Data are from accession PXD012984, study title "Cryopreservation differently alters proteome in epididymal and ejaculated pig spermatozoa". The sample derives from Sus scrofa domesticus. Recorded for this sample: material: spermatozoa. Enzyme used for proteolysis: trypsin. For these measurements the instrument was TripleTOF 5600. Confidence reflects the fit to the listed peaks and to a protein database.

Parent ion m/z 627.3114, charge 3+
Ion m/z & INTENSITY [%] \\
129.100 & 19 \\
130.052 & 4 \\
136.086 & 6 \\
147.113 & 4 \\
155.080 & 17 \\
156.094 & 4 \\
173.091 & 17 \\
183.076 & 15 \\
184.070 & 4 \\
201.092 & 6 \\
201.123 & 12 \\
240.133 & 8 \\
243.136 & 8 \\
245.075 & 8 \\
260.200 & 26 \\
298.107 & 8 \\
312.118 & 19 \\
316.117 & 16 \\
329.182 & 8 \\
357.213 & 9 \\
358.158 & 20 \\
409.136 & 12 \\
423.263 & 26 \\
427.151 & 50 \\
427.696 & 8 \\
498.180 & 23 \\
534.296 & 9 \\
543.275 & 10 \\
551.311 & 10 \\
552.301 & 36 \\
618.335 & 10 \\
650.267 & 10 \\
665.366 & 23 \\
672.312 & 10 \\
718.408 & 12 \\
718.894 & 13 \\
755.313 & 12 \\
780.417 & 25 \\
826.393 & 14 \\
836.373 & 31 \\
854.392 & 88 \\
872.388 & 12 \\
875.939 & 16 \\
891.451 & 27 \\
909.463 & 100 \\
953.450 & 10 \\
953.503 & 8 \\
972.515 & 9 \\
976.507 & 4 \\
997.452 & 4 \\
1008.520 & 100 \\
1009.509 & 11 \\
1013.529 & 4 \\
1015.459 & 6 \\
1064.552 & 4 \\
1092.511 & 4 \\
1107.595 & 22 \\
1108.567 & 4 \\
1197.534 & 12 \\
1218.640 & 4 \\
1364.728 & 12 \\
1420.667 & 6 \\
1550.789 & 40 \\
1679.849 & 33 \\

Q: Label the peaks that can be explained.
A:
147.113  y1
173.091  a2
183.076  b2-H2O
243.136  IE internal
245.075  ED internal
260.200  y2
312.118  b3-H2O
316.117  AED internal
329.182  AEK internal
357.213  EKV internal
358.158  EDI internal
423.263  y3
427.151  b4-H2O
427.696  b8-H2O²⁺
498.180  b5-H2O
534.296  y4-H2O
552.301  y4
755.313  b7-H2O
780.417  y6
854.392  b8-H2O
872.388  b8
875.939  y15²⁺
891.451  y7-H2O
909.463  y7
953.450  b9-H2O
1008.520  y8
1107.595  y9
1197.534  b11-H2O
1218.640  y10-NH3
1364.728  y11
1550.789  y13
1679.849  y14

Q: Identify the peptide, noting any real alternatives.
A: EAEDAEKVVEDIEYLK
Estimated confidence: 99%

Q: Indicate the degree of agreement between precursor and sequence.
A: Error in ppm: +1.3 (calculated m/z 627.3106).